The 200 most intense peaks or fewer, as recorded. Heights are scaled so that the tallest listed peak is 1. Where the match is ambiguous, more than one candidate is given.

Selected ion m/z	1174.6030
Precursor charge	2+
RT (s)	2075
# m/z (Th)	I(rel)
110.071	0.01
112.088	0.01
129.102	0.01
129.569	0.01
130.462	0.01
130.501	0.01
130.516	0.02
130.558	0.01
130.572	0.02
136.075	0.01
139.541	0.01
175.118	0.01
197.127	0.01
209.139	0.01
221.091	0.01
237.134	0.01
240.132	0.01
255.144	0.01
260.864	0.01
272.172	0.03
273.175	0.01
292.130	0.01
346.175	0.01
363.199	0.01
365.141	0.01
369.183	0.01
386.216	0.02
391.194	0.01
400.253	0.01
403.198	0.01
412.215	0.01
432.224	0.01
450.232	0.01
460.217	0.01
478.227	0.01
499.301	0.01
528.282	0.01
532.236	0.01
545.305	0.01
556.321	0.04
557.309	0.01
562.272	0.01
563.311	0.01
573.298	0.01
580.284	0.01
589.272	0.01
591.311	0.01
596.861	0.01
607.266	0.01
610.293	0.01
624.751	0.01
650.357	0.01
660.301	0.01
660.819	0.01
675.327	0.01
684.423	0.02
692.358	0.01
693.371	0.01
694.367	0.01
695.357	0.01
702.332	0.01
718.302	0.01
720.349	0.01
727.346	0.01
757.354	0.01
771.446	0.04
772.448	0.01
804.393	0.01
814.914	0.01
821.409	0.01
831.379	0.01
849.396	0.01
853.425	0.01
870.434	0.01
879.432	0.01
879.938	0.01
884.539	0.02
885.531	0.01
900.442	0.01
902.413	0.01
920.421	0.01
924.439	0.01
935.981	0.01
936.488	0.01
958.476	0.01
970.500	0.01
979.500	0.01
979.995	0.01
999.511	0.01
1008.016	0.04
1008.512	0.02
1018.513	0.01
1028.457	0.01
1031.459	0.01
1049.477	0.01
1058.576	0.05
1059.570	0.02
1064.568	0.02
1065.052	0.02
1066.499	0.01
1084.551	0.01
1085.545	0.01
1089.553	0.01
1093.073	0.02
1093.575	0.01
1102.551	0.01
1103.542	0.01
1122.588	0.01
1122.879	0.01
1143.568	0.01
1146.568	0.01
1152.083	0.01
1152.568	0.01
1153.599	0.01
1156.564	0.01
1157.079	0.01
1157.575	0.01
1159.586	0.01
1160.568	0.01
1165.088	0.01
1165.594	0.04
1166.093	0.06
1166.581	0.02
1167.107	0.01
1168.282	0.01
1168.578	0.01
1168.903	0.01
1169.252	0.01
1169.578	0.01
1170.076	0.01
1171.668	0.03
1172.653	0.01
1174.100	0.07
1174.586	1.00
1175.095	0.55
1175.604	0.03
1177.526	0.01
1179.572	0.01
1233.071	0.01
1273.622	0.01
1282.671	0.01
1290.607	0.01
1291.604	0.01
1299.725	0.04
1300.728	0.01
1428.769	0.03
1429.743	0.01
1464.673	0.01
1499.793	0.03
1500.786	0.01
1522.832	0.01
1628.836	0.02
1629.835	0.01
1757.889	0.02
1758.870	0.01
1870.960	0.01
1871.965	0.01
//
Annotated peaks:
175.12  y1+ +R
272.17  y2+ +P
386.22  y3+ +N
499.30  y4+ +I
556.32  y5+ +G
684.42  y6+ +K
771.45  y7+ +S
884.54  y8+ +L
1058.58  y9+ +C(+71.04)
1171.67  y10+ +L
1299.73  y11+ +Q
650.36  y11++
1428.77  y12+ +E
1499.79  y13+ +A
1628.84  y14+ +E
814.91  y14++
1757.89  y15+ +E
879.43  y15++
1870.96  y16+ +I
935.98  y16++
979.50  y17++ +S
1008.02  y18++ +G
1064.57  y19++ +I
1093.07  y20++ +G
221.09  b2+ +YG
391.19  b4+ +IG
478.23  b5+ +S
591.31  b6+ +I
720.35  b7+ +E
849.40  b8+ +E
920.42  b9+ +A
1049.48  b10+ +E
1177.53  b11+ +Q
1290.61  b12+ +L
1464.67  b13+ +C(+71.04)
255.14  y2-NH3+
369.18  y3-NH3+
1282.67  y11-NH3+
870.43  y15-H2O++
970.50  y17-H2O++
999.51  y18-NH3++
1084.55  y20-NH3++
460.22  b5-H2O+
573.30  b6-H2O+
702.33  b7-H2O+
831.38  b8-H2O+
902.41  b9-H2O+
1031.46  b10-H2O+
363.20  a4+
450.23  a5+
692.36  a7+
1165.59  prec-H2O++
112.09  imm R-NH3
136.08  imm Y
273.18  y2+ 13C
772.45  y7+ 13C
879.94  y15++ 13C
936.49  y16++ 13C
980.00  y17++ 13C
1008.51  y18++ 13C
1093.58  y20++ 13C
1166.09  prec-H2O++ 13C
1291.60  b12+ 13C
1300.73  y11+ 13C
1500.79  y13+ 13C
1629.84  y14+ 13C
1871.97  y16+ 13C
Proposed peptide: YGIGSIEEAEQLC(+71.04)LSKGINPR
Chance of being right: 0.90
Mods: propionamide on C13
Elemental formula: C101H166N28O34S
Monoisotopic mass: 2347.1842 Da
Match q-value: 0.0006
Source protein: GGGtGRT protein (Amuc_1903, B2UNK1)
Position in protein: 21-41
Stretches of unproven order: none

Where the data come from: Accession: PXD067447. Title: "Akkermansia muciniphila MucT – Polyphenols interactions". The sample was obtained from Akkermansia muciniphila ATCC BAA-835. Sample conditions: strain: MucT (ATCC BAA-835); material: cells; medium: basal medium; treatment: vehicle control; time: 21 h. The proteins had been digested by trypsin. The instrument was Orbitrap Exploris 480, and the fragmentation method was HCD.